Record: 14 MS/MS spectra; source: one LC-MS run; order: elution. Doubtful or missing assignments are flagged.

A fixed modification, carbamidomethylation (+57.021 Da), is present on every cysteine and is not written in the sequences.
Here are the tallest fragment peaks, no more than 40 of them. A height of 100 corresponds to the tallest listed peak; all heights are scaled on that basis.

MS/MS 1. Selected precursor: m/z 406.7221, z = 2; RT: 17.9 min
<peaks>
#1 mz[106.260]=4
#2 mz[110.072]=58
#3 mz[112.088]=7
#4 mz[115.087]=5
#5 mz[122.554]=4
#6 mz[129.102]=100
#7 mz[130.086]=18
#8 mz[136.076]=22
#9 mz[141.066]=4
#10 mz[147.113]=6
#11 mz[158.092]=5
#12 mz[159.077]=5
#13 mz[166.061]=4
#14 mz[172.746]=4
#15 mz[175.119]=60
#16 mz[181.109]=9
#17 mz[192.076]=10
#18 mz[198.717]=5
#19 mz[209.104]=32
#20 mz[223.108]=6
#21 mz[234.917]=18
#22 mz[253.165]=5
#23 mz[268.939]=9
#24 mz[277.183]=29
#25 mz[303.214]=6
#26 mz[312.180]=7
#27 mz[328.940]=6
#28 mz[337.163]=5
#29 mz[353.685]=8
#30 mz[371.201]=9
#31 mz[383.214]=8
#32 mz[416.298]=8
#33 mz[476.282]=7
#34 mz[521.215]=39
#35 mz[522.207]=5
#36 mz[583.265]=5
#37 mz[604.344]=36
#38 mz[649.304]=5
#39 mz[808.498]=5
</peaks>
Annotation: 110.07 imm(H); 112.09 imm(R-NH3); 158.09 y1-NH3+; 175.12 y1+; 181.11 a2+; 209.10 b2+; 337.16 b3+; 371.20 y6++; 476.28 y4+; 604.34 y5+
Likeliest peptide: AHQVTTR (confidence 65%) / other (confidence 35%)
Measured neutral mass: 811.430 Da

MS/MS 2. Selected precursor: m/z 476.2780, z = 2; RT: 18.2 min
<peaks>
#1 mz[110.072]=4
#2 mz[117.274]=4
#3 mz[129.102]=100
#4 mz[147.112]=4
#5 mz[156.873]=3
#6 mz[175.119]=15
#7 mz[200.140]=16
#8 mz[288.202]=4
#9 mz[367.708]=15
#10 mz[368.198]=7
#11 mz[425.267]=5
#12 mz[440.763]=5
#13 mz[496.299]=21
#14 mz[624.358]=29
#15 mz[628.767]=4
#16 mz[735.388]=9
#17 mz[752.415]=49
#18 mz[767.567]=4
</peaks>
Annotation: 110.07 imm(H); 175.12 y1+; 200.14 b2+; 288.20 y2+; 368.20 y6-NH3++; 425.27 y3+; 440.76 y7++; 496.30 y4+; 624.36 y5+; 735.39 y6-NH3+; 752.42 y6+
Likeliest peptide: AKQQAHLR (confidence 99%)
Modified residues: none | Error: +0.5 ppm | Source protein: Cdc42-interacting protein 4 (TRIP10, Q15642) | Measured neutral mass: 950.541 Da | Order not fixed by the main ion series: none

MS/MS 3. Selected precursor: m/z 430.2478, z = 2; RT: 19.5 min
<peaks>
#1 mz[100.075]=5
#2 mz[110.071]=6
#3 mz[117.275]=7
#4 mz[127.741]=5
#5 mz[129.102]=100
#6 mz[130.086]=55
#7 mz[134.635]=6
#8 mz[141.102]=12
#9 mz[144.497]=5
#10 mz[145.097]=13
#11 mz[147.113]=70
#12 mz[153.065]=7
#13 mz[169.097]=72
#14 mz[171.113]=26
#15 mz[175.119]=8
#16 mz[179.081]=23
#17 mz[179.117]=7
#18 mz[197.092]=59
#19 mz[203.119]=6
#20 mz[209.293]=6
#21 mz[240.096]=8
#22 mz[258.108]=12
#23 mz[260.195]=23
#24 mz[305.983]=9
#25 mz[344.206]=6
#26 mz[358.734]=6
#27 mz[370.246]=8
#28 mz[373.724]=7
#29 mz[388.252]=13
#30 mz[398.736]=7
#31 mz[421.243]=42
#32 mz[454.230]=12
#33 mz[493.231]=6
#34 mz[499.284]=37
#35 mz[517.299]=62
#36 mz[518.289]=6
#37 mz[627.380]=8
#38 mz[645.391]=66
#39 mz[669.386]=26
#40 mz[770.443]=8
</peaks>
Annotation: none made
Likeliest peptide: none found
Measured neutral mass: 858.481 Da

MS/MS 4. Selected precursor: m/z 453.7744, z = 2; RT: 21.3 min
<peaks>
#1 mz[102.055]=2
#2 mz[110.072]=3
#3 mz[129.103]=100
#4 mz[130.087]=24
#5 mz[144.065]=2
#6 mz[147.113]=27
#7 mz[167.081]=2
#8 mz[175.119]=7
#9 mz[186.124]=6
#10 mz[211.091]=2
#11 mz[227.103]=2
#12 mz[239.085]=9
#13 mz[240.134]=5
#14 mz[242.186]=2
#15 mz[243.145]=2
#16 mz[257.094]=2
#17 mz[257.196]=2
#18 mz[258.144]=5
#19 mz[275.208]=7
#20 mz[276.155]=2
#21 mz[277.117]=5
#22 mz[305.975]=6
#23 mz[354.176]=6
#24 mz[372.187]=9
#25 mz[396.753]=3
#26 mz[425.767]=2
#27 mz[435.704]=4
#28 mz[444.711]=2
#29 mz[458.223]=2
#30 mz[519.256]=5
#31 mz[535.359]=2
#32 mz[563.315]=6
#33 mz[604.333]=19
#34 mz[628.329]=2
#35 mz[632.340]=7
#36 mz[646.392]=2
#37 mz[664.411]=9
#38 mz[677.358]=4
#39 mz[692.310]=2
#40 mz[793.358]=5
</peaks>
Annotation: 102.06 imm(E); 129.10 y1-H2O+; 130.09 y1-NH3+; 147.11 y1+; 243.15 b3+; 257.20 y2-H2O+; 275.21 y2+; 354.18 b4-H2O+; 372.19 b4+; 396.75 y6++; 519.26 b5+; 535.36 y4+; 632.34 b6+; 646.39 y5-H2O+
Likeliest peptide: GGKEFLKK (confidence 99%)
Modified residues: none | Error: +0.9 ppm | Source protein: Carnitine O-palmitoyltransferase 2, mitochondrial (CPT2, P23786) | Measured neutral mass: 905.534 Da | Order not fixed by the main ion series: none

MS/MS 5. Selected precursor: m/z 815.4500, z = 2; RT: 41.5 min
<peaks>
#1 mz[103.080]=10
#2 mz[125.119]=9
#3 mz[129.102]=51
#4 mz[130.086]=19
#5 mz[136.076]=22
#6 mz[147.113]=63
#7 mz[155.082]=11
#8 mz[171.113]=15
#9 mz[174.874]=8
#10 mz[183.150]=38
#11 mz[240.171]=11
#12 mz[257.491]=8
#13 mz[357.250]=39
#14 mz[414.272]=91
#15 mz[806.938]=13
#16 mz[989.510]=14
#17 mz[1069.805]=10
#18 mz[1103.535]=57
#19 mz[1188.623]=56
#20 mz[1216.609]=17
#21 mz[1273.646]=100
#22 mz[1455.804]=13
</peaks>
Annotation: 129.10 y1-H2O+; 130.09 y1-NH3+; 136.08 imm(Y); 147.11 y1+; 155.08 internal GP; 171.11 b2+; 357.25 y3+; 414.27 y4+; 806.94 p-NH3++; 989.51 b8+; 1103.54 b9+; 1216.61 b10+; 1273.65 b11+
Likeliest peptide: AVIREEYQNLGPIK (confidence 90%)
Modified residues: none | Error: -1.9 ppm | Source protein: Na(+)/dicarboxylate cotransporter 3 (SLC13A3, Q8WWT9) | Measured neutral mass: 1628.885 Da | Order not fixed by the main ion series: A1-V2, I3-Q8, P12-I13

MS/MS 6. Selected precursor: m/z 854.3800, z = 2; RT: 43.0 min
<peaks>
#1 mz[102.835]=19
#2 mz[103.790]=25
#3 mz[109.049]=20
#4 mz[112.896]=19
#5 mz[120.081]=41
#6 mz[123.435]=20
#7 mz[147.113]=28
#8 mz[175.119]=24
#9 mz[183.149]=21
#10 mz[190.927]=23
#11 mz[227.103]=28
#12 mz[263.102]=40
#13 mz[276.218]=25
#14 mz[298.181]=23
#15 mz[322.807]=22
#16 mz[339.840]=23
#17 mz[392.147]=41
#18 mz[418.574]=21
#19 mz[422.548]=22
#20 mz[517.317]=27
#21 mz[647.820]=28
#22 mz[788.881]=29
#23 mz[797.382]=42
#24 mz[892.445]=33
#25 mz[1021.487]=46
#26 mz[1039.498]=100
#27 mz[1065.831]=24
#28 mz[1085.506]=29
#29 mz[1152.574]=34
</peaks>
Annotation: none made
Likeliest peptide: no reliable match
Measured neutral mass: 1706.745 Da

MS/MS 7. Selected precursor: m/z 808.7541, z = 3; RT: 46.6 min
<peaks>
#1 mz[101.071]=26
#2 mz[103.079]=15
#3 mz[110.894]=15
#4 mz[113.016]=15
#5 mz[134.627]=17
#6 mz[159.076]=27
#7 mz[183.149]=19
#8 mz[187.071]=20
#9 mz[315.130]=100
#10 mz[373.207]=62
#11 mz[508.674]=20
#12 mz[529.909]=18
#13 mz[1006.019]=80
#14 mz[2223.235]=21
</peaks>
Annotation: 101.07 imm(Q); 159.08 a2+; 187.07 b2+; 315.13 b3+; 373.21 y3+; 1006.02 y18++
Likeliest peptide: DAQVPIILAVNKCDKAEADPEK (confidence 60%) / other (confidence 40%)
Measured neutral mass: 2423.240 Da

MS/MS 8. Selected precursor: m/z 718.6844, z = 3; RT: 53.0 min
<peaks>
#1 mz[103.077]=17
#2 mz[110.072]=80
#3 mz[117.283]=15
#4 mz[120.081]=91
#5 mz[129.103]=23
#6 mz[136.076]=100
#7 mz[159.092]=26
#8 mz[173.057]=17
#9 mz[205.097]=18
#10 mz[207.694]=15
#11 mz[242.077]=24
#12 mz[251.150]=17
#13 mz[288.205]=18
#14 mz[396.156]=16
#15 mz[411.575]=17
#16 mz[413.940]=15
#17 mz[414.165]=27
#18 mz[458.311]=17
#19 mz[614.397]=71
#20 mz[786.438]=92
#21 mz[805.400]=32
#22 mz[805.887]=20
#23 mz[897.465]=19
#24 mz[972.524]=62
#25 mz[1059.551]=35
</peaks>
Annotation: none made
Likeliest peptide: unassigned
Measured neutral mass: 2153.031 Da

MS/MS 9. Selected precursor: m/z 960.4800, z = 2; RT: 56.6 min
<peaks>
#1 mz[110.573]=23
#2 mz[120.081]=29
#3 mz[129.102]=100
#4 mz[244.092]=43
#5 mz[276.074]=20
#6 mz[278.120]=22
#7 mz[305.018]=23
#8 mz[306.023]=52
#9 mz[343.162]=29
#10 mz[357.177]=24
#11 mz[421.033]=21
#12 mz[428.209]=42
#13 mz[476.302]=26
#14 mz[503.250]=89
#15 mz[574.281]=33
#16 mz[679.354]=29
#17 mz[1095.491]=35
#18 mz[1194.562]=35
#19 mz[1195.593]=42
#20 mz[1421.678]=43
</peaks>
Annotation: 357.18 b3+; 428.21 b4+; 679.35 y5+; 1095.49 y9+; 1194.56 y10+; 1421.68 y13+
Likeliest peptide: DIQAAGGIVTAEDLNNYR (confidence 90%)
Modified residues: none | Error: +3.6 ppm | Measured neutral mass: 1918.945 Da | Order not fixed by the main ion series: D1-Q3, G6-I8, T10-D13, L14-R18

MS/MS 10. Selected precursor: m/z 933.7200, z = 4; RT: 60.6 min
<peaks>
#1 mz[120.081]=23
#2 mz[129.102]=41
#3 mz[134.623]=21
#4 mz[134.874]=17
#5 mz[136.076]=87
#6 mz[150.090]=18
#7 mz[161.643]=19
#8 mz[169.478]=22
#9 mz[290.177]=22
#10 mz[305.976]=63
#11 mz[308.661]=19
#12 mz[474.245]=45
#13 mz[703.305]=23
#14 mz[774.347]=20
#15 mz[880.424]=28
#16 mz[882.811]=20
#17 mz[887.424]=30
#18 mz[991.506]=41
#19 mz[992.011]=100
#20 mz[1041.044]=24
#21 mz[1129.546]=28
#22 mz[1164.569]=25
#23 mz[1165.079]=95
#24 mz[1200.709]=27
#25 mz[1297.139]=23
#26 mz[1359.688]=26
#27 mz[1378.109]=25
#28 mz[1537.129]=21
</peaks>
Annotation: none made
Likeliest peptide: no peptide assigned
Measured neutral mass: 3730.851 Da

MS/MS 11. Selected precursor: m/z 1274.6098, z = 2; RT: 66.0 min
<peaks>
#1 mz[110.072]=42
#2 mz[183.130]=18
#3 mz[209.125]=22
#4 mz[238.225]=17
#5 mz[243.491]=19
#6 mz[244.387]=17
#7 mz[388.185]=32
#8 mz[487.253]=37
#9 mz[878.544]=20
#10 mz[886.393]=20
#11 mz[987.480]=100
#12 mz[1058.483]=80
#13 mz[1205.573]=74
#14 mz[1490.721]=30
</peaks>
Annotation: 110.07 imm(H); 388.19 b3+; 487.25 b4+; 886.39 b7+; 987.48 y10+; 1205.57 y12+; 1490.72 b13+
Likeliest peptide: (pyro)-QYLVFHDGDSVVFAGPAGNSVETR (confidence 90%)
Modified residues: cyclisation to pyroglutamate on the N-terminus | Error: +0.8 ppm | Source protein: Acylamino-acid-releasing enzyme (APEH, P13798) | Measured neutral mass: 2547.205 Da | Order not fixed by the main ion series: Q1-L3, F5-D7, G8-V12, G15-R24

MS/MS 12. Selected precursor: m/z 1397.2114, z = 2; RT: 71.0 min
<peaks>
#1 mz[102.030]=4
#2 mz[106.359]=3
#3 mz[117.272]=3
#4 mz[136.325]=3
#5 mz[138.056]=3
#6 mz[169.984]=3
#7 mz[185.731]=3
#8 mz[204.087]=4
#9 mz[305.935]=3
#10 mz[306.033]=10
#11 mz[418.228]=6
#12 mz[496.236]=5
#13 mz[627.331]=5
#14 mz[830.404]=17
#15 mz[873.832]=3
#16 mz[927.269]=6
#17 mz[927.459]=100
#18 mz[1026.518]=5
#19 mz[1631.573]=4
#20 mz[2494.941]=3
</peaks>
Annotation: 418.23 y4+; 496.24 b5-H2O+; 627.33 b6+; 830.40 y8+; 927.46 y9+; 1026.52 y10+
Likeliest peptide: EAEALLQSMGLTPESPIVPPPMSPSSK (confidence 60%) / other (confidence 40%)
Measured neutral mass: 2792.408 Da

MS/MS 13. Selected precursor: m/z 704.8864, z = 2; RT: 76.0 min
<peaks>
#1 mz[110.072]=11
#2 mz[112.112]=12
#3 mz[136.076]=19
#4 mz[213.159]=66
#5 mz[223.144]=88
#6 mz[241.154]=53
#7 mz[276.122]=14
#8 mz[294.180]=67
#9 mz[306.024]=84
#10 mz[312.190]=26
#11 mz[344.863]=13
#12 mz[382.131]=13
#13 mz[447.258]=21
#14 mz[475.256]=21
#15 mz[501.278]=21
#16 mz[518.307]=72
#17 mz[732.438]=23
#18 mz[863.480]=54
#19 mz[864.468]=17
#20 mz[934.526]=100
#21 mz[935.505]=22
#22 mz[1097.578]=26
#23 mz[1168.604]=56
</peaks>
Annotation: none made
Likeliest peptide: unidentified
Measured neutral mass: 1407.758 Da

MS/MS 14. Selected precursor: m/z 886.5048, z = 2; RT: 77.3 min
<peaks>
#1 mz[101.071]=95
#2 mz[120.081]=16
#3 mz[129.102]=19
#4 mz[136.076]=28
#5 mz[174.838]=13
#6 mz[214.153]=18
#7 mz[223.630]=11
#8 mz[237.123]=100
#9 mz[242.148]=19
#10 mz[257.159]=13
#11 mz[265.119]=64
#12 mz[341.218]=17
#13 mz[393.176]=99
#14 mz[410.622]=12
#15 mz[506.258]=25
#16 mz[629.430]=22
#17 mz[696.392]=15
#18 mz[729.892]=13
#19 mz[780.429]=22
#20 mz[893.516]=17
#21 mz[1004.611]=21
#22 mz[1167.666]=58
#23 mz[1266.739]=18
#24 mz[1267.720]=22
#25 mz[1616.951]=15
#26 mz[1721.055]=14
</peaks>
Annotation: 101.07 imm(Q); 120.08 imm(F); 129.10 y1-H2O+; 136.08 imm(Y); 214.15 internal QL-CO; 237.12 a2+; 242.15 internal QL; 257.16 y2-H2O+; 265.12 b2+; 341.22 internal QLV; 393.18 b3+; 506.26 b4+; 629.43 y5+; 1004.61 y8+; 1167.67 y9+; 1266.74 y10+
Likeliest peptide: TYQLVYFLDKILQK (confidence 90%)
Modified residues: none | Error: +1.7 ppm | Source protein: Aminopeptidase B (RNPEP, Q9H4A4) | Measured neutral mass: 1770.995 Da | Order not fixed by the main ion series: T1-Y2, F7-D9, K10-K14

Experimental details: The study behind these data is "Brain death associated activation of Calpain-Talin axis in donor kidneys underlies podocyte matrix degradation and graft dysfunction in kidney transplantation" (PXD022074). The sample was prepared from Homo sapiens. Recorded for this sample: run type: fraction series; material: kidney cortex biopsy, pooled; fraction: gel slice 10. Digestion enzyme: trypsin. Acquired on Q Exactive HF.